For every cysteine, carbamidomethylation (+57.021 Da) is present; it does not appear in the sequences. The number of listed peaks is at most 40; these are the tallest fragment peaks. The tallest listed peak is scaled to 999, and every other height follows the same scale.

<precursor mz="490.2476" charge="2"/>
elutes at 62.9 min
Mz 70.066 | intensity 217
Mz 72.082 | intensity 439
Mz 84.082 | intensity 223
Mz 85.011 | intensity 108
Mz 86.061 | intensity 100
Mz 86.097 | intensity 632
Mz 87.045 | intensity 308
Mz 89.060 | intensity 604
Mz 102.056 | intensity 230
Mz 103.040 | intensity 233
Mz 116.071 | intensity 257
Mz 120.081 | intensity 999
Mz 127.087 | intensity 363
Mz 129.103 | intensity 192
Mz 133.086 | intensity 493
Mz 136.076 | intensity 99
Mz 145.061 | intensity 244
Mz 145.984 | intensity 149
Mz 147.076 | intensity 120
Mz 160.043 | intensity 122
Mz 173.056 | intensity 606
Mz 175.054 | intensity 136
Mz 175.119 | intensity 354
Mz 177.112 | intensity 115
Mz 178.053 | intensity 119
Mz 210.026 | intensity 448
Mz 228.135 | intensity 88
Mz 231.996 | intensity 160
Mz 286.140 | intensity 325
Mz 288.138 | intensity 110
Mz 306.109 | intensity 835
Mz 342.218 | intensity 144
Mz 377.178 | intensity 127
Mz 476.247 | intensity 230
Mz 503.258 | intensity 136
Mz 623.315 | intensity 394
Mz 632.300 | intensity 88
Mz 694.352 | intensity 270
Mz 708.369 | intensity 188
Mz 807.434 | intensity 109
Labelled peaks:
| m/z | ion |
|---|---|
| 120.081 | immonium F |
| 86.097 | immonium L/I |
| 173.056 | b1 |
| 72.082 | immonium V |
| 623.315 | y5 |
| 175.119 | y1 |
| 286.140 | b2 |
| 694.352 | y6 |
| 145.061 | a1 |
| 102.056 | immonium E |
| 476.247 | y4 |
| 377.178 | y3 |
| 807.434 | y7 |
Sequence: [+43.0058]-ELAFVSDR (highly likely, 90%)
Elemental formula: C42H66N12O15
Monoisotopic mass: 978.4771 Da
Precursor error: +3.7 ppm
Intensity explained: 45%
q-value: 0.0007
Order not shown by the fragments: S6-D7

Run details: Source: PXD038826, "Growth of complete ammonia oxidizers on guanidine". Source organism: Candidatus Nitrospira inopinata. Cleavage enzyme: trypsin. The peptide ions were fragmented by HCD; the mass spectrometer was Q Exactive HF.